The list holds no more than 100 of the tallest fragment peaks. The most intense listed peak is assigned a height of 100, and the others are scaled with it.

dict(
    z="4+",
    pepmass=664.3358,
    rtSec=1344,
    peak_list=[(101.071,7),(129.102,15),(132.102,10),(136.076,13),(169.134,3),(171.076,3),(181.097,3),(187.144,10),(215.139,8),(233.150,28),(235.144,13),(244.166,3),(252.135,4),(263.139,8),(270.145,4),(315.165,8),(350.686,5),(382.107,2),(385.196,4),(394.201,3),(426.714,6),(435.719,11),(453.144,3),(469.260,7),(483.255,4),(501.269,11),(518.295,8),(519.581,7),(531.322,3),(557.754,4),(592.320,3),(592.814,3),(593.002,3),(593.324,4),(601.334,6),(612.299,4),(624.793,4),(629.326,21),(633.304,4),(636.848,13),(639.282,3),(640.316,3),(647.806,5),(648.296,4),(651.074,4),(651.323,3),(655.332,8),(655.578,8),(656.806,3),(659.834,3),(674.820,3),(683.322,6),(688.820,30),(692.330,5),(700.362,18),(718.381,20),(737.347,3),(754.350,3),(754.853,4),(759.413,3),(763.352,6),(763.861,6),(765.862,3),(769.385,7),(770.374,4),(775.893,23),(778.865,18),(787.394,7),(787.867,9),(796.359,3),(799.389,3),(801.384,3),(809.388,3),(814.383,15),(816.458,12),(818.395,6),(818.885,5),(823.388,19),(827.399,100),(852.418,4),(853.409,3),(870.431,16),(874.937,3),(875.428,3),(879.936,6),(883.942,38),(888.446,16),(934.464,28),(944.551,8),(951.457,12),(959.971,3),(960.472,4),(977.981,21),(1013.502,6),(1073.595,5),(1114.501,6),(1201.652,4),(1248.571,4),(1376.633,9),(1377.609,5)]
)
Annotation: 101.071 -> imm. Q; 129.102 -> y1-H2O; 136.076 -> imm. Y; 187.144 -> internal-TI-CO; 215.139 -> internal-TI; 315.165 -> b6^2+; 350.686 -> b7^2+; 382.107 -> internal-CDY; 385.196 -> b8-H2O^2+; 394.201 -> b8^2+; 435.719 -> b9-H2O^2+; 453.144 -> internal-CDYA; 483.255 -> b5-H2O; 501.269 -> b5; 531.322 -> y4; 592.320 -> y10-H2O^2+; 592.814 -> y10-NH3^2+; 601.334 -> y10^2+; 612.299 -> b6-NH3; 629.326 -> b6; 636.848 -> y11^2+; 659.834 -> precursor-H2O^4+; 700.362 -> b7; 718.381 -> y12^2+; 769.385 -> b8-H2O; 770.374 -> b8-NH3; 775.893 -> y13^2+; 787.394 -> b8; 816.458 -> y7; 818.395 -> y14-H2O^2+; 818.885 -> y14-NH3^2+; 827.399 -> y14^2+; 870.431 -> b9-H2O; 874.937 -> y15-H2O^2+; 875.428 -> y15-NH3^2+; 883.942 -> y15^2+; 888.446 -> b9; 934.464 -> y16^2+; 944.551 -> y8; 977.981 -> y17^2+; 1013.502 -> y18^2+; 1073.595 -> y9; 1201.652 -> y10
Suggested sequence: KAATEQASTICDYAQEKGEVIRDK
Confidence in the match: 99%
Competing matches: -
Error: +4.6 ppm; Explained intensity: 58%; Cleavages seen: 14 of 23; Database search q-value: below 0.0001; From protein: DUF883 domain-containing protein (Amuc_0162, B2ULW2)

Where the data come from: Derived from Akkermansia muciniphila ATCC BAA-835. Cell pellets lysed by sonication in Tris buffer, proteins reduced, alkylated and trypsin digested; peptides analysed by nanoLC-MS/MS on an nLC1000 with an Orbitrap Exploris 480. The protease here was trypsin. MS2 spectra: HCD, acquired on Orbitrap Exploris 480.